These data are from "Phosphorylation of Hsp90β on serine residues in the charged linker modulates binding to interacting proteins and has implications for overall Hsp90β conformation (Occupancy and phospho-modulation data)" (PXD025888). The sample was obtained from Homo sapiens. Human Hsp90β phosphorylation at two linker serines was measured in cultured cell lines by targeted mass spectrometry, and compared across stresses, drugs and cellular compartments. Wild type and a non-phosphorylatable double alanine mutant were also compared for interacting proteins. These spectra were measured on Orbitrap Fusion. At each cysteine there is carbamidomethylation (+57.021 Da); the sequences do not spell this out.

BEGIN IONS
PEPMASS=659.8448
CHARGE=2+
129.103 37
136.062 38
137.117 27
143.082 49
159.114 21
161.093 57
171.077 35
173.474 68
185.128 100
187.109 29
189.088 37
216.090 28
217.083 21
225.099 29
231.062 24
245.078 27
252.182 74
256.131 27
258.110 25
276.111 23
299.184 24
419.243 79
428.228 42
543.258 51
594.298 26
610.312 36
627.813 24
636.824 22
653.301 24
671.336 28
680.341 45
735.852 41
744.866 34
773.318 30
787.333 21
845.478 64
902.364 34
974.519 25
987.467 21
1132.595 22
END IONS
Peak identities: no ion series assigned
Match: no reliable match
Precursor neutral mass: 1317.675 Da